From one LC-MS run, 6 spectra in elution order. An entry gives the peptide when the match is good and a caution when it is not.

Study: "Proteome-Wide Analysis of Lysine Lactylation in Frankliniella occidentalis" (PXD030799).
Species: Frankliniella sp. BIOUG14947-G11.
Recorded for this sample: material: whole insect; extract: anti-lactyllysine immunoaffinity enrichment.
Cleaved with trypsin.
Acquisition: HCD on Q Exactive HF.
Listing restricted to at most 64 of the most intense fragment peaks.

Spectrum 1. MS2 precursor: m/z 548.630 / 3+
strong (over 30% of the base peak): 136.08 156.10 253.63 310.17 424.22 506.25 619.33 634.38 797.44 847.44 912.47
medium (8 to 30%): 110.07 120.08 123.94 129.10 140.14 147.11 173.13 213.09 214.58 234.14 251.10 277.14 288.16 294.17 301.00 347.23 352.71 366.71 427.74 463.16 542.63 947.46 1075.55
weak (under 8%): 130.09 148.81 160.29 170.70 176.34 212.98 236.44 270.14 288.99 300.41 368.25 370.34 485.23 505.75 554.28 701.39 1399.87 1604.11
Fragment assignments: 147.11 is y1 +K, 234.14 is y2 +S, 347.23 is y3 +L, 634.38 is y5 +SK(lac), 797.44 is y6 +Y, 912.47 is y7 +D, 294.17 is b2 +HR, 506.25 is b4 +PD, 253.63 is b4++, 619.33 is b5 +L, 310.17 is b5++, 366.71 is b6++ +I, 847.44 is b7 +D, 424.22 is b7++, 505.75 is b8++ +Y, 129.10 is y1-H2O, 130.09 is y1-NH3, 277.14 is b2-NH3, 542.63 is prec-H2O+++, 213.09 is internal-PD, 251.10 is internal-YS, 270.14 is internal-SK(lac)-H2O, 288.16 is internal-SK(lac), 554.28 is internal-PDLID, 110.07 is immonium H, 136.08 is immonium Y
Best match: HRPDLIDYSK(lac)LSK
ID confidence: good
Intensity explained: 75%

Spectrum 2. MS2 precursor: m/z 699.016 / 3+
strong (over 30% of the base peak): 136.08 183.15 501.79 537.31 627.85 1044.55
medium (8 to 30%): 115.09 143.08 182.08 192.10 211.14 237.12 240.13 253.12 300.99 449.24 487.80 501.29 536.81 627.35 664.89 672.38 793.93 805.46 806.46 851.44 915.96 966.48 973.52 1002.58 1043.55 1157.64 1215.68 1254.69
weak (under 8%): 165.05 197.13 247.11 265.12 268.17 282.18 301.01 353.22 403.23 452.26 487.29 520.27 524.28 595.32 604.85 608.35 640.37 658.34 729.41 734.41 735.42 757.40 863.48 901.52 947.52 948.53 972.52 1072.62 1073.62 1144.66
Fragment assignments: 672.38 is y5, 901.52 is y7 +TK, 1215.68 is y9 +NK(lac), 608.35 is y9++, 664.89 is y10++ +L, 729.41 is y11++ +E, 793.93 is y12++ +E, 851.44 is y13++ +D, 915.96 is y14++ +E, 966.48 is y15++ +T, 265.12 is b2 +YT, 247.11 is b2-H2O, 237.12 is a2, 136.08 is immonium Y
Best match: YTEDEELNK(lac)TKPIWTR
ID confidence: good
Intensity explained: 21%

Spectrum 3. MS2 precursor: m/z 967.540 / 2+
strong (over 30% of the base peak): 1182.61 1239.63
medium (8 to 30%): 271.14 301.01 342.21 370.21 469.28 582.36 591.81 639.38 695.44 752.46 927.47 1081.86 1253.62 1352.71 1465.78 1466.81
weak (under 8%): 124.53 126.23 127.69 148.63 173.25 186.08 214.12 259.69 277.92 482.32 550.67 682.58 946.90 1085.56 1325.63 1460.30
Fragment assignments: 1085.56 is y11, 1182.61 is y12 +P, 591.81 is y12++, 1239.63 is y13 +G, 1352.71 is y14 +L, 1465.78 is y15 +L, 271.14 is b3 +GVN, 370.21 is b4 +V, 469.28 is b5 +V, 582.36 is b6 +L, 695.44 is b7 +L, 752.46 is b8 +G, 342.21 is a4, 214.12 is internal-VN
Best match: GVNVVLLGPPGSGK(lac)GTQGPK
ID confidence: speculative

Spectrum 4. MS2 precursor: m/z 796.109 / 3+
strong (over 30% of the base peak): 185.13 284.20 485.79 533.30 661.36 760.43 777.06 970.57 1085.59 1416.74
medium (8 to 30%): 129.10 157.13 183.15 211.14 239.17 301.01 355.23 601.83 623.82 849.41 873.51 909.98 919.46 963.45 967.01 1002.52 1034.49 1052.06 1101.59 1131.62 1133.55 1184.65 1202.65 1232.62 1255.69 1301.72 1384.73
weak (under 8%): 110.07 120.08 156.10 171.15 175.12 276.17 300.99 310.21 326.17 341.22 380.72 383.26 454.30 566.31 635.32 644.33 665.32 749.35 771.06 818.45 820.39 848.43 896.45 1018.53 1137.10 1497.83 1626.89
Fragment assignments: 175.12 is y1 +R, 276.17 is y2 +T, 533.30 is y4 +GK(lac), 661.36 is y5 +Q, 760.43 is y6 +V, 380.72 is y6++, 873.51 is y7 +I, 970.57 is y8 +P, 485.79 is y8++, 1085.59 is y9 +D, 1184.65 is y10 +V, 1255.69 is y11 +A, 1384.73 is y12 +E, 1497.83 is y13 +L, 909.98 is y16++ +PSH, 967.01 is y17++ +N, 1002.52 is y18++ +A, 1052.06 is y19++ +V, 1101.59 is y20++ +V, 1137.10 is y21++ +A, 185.13 is b2 +LA, 284.20 is b3 +V, 383.26 is b4 +V, 454.30 is b5 +A, 1131.62 is b11, 566.31 is b11++, 1202.65 is b12 +A, 601.83 is b12++, 1301.72 is b13 +V, 1416.74 is b14 +D, 1626.89 is b16 +PI, 644.33 is y5-NH3, 157.13 is a2, 183.15 is internal-PI-CO, 211.14 is internal-PI, 310.21 is internal-PIV, 326.17 is internal-DPI, 341.22 is internal-IVQ, 635.32 is internal-PSHLEA, 110.07 is immonium H
Best match: LAVVANPSHLEAVDPIVQGK(lac)TR
ID confidence: good
Intensity explained: 77%

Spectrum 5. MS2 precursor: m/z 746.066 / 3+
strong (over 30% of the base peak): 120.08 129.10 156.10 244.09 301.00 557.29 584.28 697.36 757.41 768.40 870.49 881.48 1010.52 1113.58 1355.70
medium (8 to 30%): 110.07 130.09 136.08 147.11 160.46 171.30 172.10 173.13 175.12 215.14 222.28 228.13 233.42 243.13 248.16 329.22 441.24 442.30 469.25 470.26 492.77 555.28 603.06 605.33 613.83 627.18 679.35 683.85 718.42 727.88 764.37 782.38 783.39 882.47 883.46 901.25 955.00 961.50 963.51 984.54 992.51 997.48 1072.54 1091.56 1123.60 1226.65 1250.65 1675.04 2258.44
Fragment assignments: 147.11 is y1 +K, 469.25 is y4 +HAN, 584.28 is y5 +D, 697.36 is y6 +L, 768.40 is y7 +A, 881.48 is y8 +I, 441.24 is y8++, 1010.52 is y9 +E, 1123.60 is y10 +L, 683.85 is y12++ +NE, 329.22 is b2 +K(lac)K, 442.30 is b3 +L, 757.41 is b6 +EAD, 870.49 is b7 +I, 984.54 is b8 +N, 492.77 is b8++, 1113.58 is b9 +E, 557.29 is b9++, 1226.65 is b10 +L, 613.83 is b10++, 1355.70 is b11 +E, 129.10 is y1-H2O, 130.09 is y1-NH3, 679.35 is y6-H2O, 992.51 is y9-H2O, 605.33 is b10-NH3++, 173.13 is a1, 215.14 is internal-LE-CO, 228.13 is internal-IN, 243.13 is internal-LE, 244.09 is internal-NE, 110.07 is immonium H
Best match: K(lac)KLEADINELEIALDHANK
ID confidence: tentative
Competing matches: KK(lac)LEADINELEIALDHANK, speculative
Positional isomers that this scan does not fully resolve.

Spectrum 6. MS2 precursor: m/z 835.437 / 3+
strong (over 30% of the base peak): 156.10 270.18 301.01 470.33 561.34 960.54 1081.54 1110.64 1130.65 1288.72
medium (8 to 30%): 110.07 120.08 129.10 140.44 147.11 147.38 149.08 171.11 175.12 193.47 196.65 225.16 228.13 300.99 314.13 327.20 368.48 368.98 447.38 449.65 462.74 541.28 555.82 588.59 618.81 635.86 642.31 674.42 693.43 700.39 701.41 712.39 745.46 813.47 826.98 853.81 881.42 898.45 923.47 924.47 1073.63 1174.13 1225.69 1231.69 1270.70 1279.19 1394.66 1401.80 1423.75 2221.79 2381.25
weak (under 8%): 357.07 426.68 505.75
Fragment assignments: 147.11 is y1 +K, 470.33 is y4 +PII, 700.39 is y6 +DD, 813.47 is y7 +L, 1110.64 is y10 +PSL, 555.82 is y10++, 712.39 is y13++ +PTD, 881.42 is b8, 1081.54 is b9 +K(lac), 541.28 is b9++, 1394.66 is b12 +PTD, 129.10 is y1-H2O, 228.13 is a3, 314.13 is internal-PTD
Best match: ASPDRPWAK(lac)PTDPSLLDDPIIK
ID confidence: tentative